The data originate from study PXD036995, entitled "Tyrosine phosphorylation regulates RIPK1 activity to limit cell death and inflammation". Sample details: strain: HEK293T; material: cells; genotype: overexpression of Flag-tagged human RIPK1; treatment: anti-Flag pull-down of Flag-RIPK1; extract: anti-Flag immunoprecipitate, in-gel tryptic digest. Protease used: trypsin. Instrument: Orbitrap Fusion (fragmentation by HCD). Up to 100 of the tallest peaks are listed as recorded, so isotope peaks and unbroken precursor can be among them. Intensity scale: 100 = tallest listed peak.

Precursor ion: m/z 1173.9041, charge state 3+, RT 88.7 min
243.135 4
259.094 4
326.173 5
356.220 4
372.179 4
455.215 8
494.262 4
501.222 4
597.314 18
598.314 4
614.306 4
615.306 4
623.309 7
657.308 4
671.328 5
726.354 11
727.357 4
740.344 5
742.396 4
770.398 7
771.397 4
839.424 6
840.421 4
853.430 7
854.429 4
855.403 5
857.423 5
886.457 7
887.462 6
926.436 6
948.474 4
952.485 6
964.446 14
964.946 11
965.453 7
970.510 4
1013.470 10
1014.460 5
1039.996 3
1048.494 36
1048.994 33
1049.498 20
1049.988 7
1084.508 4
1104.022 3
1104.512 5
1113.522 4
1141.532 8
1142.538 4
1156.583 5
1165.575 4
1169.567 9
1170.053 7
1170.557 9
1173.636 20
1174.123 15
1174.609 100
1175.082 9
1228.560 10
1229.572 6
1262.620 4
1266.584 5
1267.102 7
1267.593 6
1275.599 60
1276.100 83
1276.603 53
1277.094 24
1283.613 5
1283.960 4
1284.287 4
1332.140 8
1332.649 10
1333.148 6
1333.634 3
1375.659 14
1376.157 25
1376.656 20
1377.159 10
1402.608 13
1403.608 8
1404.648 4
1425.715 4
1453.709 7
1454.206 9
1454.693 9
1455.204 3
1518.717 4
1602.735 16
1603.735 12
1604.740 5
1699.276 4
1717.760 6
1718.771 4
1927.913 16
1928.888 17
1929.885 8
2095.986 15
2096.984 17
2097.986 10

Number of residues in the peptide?
The peptide has 33 residues.

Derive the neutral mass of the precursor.
Result 3518.690 Da; calc: (m/z − 1.00728) × 3.

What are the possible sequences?
LLEEEGVSLPDLEPAPLDSLC[+71.0371]SGASAEEPTSHR
Confidence: probable, 90%

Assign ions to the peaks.
internal LE at 243.135 | internal EE at 259.094 | internal LPD at 326.173 | b3 at 356.220 | internal LEE at 372.179 | internal PDLE at 455.215 | internal PAPLD at 494.262 | internal LEEE at 501.222 | y5 at 597.314 | y5 13C at 598.314 | b5 at 614.306 | internal PDLEPA at 623.309 | b6 at 671.328 | y6 at 726.354 | y6 13C at 727.357 | b7 at 770.398 | b7 13C at 771.397 | b8-18 at 839.424 | b8-18 13C at 840.421 | y7 at 855.403 | b8 at 857.423 | y8 at 926.436 | y18^2 at 964.446 | y18^2 13C at 964.946 | y18^2 13C2 at 965.453 | b9 at 970.510 | y9 at 1013.470 | y20^2 at 1048.494 | y20^2 13C at 1048.994 | y20^2 13C2 at 1049.498 | y10 at 1084.508 | y21-18^2 at 1104.022 | y11 at 1141.532 | y11 13C at 1142.538 | y22^2 at 1169.567 | y12 at 1228.560 | y12 13C at 1229.572 | y24-18^2 at 1266.584 | y24^2 at 1275.599 | y24^2 13C at 1276.100 | y24^2 13C2 at 1276.603 | y24^2 13C3 at 1277.094 | y25^2 at 1332.140 | y25^2 13C at 1332.649 | y25^2 13C2 at 1333.148 | y26^2 at 1375.659 | y26^2 13C at 1376.157 | y26^2 13C2 at 1376.656 | y26^2 13C3 at 1377.159 | y13 at 1402.608 | y13 13C at 1403.608 | y28^2 at 1453.709 | y28^2 13C at 1454.206 | y15 at 1602.735 | y15 13C at 1603.735 | y15 13C2 at 1604.740 | y16 at 1717.760 | y16 13C at 1718.771 | y18 at 1927.913 | y20 at 2095.986 | y20 13C at 2096.984 | y20 13C2 at 2097.986